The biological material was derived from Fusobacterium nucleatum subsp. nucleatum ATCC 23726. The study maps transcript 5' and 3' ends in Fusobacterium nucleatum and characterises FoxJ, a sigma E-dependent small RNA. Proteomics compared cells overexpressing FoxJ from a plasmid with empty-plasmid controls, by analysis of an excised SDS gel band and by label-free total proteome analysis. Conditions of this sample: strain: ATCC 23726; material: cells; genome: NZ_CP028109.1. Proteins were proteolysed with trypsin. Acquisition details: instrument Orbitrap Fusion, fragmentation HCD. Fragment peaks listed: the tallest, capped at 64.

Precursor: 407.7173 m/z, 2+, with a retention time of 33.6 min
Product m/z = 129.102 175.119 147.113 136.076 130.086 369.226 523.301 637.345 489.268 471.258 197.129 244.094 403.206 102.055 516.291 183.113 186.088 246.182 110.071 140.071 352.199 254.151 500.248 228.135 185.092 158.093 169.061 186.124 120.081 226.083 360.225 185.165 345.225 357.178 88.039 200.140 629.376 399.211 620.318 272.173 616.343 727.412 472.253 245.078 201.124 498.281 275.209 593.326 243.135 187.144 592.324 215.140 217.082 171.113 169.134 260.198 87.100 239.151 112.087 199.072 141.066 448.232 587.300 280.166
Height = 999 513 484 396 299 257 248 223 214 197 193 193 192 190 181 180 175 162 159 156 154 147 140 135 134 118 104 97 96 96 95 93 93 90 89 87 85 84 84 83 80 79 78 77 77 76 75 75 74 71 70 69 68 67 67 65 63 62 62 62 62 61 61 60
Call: LNAM(ox)PPR [0.98]
PTMs: oxidation on M4
Monoisotopic mass: 813.4167 Da
Precursor error: +4.1 ppm
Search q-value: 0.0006
Organism: Fusobacterium nucleatum
Peak annotations:
mz,ion
175.119,y1+
369.226,y3+
523.301,y5-CH4SO+
637.345,y6-CH4SO+
352.199,y3-NH3+
228.135,b2+
158.093,y1-NH3+
200.140,a2+
272.173,y2+
112.087,R-NH3 immonium
587.300,y5+
Apparently also in the isolation window: RAGYTAVVSHR (3+, m/z 406.22): y3+ 399.211, b4+ 448.232, y4+ 498.281, b6+ 620.318